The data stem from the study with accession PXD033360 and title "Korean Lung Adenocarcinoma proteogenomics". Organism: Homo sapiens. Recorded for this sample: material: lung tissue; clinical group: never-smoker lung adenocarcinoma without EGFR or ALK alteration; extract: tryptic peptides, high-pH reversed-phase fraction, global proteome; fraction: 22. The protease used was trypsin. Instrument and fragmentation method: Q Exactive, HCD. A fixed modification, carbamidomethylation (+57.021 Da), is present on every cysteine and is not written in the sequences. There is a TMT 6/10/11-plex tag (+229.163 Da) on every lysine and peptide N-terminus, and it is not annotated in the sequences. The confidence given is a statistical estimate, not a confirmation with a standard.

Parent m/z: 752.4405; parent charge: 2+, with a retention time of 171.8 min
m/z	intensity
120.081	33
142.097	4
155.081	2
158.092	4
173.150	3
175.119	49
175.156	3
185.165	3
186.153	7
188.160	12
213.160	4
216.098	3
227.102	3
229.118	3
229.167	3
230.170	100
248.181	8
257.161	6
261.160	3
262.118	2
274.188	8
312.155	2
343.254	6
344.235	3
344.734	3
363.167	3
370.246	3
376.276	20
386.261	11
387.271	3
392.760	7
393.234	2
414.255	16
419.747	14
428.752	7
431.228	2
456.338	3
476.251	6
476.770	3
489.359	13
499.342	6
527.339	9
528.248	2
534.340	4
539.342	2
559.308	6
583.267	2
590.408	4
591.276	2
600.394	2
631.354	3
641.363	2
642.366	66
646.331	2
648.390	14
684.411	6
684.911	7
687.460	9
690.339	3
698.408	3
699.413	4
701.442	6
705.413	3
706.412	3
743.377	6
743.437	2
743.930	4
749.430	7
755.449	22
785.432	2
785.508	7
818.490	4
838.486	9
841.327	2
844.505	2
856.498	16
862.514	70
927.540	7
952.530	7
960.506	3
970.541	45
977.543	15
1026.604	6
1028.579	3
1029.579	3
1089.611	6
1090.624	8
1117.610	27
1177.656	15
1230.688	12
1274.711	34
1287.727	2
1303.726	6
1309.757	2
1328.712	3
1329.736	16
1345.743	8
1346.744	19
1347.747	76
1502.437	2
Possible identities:
- PSIDLTNFLVR - 99%
Modified residues: only the fixed ones | Calculated mass: 1502.8660 Da | Precursor mass error: +0.3 ppm | Explained intensity: 59% | Source protein: Fibronectin (FN1, P02751) | Protein's organism: Homo sapiens | Observed mass: 1502.866 Da | Peptide ends: one end was not made by the enzyme
Fragment ions: 175.119 is y1; 274.188 is y2; 387.271 is y3; 534.340 is y4; 749.430 is y6; 862.514 is y7; 977.543 is y8; 1090.624 is y9; 1177.656 is y10; 414.255 is b2; 527.339 is b3; 642.366 is b4; 755.449 is b5; 856.498 is b6; 970.541 is b7; 1117.610 is b8; 1230.688 is b9; 158.092 is y1-NH3; 257.161 is y2-NH3; 370.246 is y3-NH3; 631.354 is y5-NH3; 844.505 is y7-H2O; 960.506 is y8-NH3; 838.486 is b6-H2O; 952.530 is b7-H2O; 386.261 is a2; 499.342 is a3; 1089.611 is a8; 743.437 is prec-H2O++; 743.930 is prec-NH3++; 185.165 is int LV-CO; 213.160 is int LV; 216.098 is int TN; 229.118 is int ID; 261.160 is int FL; 262.118 is int NF; 363.167 is int TNF; 476.251 is int LTNF; 120.081 is Imm-F; 230.170 is whole tag